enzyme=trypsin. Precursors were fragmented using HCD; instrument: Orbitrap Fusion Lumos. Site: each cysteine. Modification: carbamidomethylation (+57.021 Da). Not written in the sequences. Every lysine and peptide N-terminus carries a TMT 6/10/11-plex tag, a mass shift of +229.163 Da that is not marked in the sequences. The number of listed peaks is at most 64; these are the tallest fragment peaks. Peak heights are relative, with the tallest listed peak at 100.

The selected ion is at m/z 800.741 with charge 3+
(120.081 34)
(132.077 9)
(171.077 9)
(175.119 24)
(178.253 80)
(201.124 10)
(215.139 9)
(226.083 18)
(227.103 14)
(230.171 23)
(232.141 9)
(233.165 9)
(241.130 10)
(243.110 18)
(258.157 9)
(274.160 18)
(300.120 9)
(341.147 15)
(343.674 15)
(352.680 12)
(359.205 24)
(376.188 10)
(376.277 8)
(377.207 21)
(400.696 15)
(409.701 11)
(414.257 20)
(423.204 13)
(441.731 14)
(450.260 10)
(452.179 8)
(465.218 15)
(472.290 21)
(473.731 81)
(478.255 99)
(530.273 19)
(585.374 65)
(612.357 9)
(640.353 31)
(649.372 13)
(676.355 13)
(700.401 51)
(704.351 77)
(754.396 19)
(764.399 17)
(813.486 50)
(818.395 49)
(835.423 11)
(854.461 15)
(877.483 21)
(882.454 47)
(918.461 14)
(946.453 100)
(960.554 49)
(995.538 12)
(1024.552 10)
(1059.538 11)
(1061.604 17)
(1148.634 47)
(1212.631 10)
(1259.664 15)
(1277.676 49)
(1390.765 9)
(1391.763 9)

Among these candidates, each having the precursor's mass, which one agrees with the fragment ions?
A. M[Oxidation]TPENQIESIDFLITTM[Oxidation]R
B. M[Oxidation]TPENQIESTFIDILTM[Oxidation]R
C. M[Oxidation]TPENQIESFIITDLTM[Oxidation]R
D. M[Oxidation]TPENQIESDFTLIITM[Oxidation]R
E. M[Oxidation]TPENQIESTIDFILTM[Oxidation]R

Candidate B: M[Oxidation]TPENQIESTFIDILTM[Oxidation]R. The matched b and y ions number 9 for A, 13 for B, 9 for C, 10 for D and 11 for E.

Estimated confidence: 0.99
Peak assignments:
  120.081 immonium F
  175.119 y(1)
  230.171 intact tag
  258.157 y(2)-CH4SO
  341.147 internal PEN
  359.205 y(3)-CH4SO
  376.188 internal FID
  377.207 b(1)
  414.257 b(2)-CH4SO
  423.204 y(3)
  450.260 a(2)
  472.290 y(4)-CH4SO
  478.255 b(2)
  585.374 y(5)-CH4SO
  640.353 b(4)-CH4SO
  649.372 y(5)
  676.355 a(4)
  700.401 y(6)-CH4SO
  704.351 b(4)
  754.396 b(5)-CH4SO
  764.399 y(6)
  813.486 y(7)-CH4SO
  818.395 b(5)
  877.483 y(7)
  882.454 b(6)-CH4SO
  918.461 a(6)
  946.453 b(6)
  960.554 y(8)-CH4SO
  995.538 b(7)-CH4SO
  1024.552 y(8)
  1059.538 b(7)
  1061.604 y(9)-CH4SO
  1148.634 y(10)-CH4SO
  1212.631 y(10)
  1277.676 y(11)-CH4SO
  1390.765 y(12)-CH4SO
  1391.763 y(12)-CH4SO isotope